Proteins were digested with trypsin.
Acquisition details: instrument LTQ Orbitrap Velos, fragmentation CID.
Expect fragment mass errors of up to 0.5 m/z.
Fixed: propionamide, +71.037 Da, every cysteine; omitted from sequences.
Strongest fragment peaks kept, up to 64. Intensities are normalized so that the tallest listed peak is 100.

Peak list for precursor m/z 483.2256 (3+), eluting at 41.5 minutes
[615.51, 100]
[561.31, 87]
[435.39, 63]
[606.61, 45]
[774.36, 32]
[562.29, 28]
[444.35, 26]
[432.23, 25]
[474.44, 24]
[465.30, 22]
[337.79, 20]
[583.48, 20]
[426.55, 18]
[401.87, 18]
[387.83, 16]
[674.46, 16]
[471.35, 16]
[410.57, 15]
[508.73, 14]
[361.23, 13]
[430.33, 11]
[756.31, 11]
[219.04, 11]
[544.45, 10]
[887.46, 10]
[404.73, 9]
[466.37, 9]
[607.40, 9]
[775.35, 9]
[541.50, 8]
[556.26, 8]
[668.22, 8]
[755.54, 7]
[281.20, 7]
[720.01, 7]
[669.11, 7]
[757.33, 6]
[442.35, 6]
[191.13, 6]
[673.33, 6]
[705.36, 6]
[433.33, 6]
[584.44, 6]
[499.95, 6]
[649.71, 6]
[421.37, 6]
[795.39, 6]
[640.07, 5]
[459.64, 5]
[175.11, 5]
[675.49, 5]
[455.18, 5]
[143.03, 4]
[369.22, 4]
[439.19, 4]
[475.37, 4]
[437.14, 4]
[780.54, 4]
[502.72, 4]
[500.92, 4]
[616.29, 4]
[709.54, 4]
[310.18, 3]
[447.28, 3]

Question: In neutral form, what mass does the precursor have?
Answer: 1446.655 Da, obtained as 3 × (m/z − 1.00728).

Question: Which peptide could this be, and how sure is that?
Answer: SMPQNDTIEAWR, probability 0.99

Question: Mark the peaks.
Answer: 175.11 = y1 +R, 361.23 = y2 +W, 432.23 = y3 +A, 561.31 = y4 +E, 281.20 = y4++, 674.46 = y5 +I, 502.72 = y8++ +NDT, 615.51 = y10++ +PQ, 219.04 = b2 +SM, 673.33 = b6, 774.36 = b7 +T, 387.83 = b7++, 887.46 = b8 +I, 508.73 = b9++ +E, 544.45 = b10++ +A, 756.31 = b7-H2O, 435.39 = b8-H2O++, 191.13 = a2, 444.35 = b8++ or b4, 433.33 = y3 iso1, 562.29 = y4 iso1, 675.49 = y5 iso1

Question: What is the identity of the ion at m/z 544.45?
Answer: For m/z 544.45, the assignment is b10++: the first 10 residues (SMPQNDTIEA), charge 2+.

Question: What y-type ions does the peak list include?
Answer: y1, y2, y3, y4, y5, y8 and y10.